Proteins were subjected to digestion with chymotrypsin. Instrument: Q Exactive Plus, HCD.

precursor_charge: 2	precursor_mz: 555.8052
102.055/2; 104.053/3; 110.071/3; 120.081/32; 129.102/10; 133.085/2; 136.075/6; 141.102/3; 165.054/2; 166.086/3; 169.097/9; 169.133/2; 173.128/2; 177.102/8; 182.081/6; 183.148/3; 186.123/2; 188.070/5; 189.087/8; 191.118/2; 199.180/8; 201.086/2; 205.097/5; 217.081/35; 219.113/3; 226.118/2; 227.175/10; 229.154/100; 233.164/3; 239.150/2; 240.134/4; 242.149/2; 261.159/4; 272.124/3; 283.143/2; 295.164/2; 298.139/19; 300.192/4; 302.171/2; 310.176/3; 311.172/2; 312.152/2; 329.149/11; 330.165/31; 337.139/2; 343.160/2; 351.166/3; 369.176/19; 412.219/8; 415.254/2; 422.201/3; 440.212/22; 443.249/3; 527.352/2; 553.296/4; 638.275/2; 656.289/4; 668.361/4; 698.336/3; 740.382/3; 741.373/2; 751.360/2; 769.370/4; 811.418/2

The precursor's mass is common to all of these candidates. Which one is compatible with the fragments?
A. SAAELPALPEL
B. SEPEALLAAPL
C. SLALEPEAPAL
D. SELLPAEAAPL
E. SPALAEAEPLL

The peptide is SELLPAEAAPL (D).

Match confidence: near certain
Marked peaks:
229.154 → y2+
217.081 → b2+
330.165 → b3+
440.212 → int. PAEAA
369.176 → int. PAEA
298.139 → int. PAE
227.175 → int. LL
169.097 → int. PA
199.180 → int. LL-CO
189.087 → a2+
553.296 → y6-H2O+
668.361 → y7+
240.134 → int. AAP
300.192 → y3+
443.249 → b4+
272.124 → int. AEA
141.102 → int. PA-CO
740.382 → b7+
312.152 → b3-H2O+
415.254 → a4+
201.086 → int. AE
102.055 → immonium E
343.160 → int. AEAA
811.418 → b8+
302.171 → a3+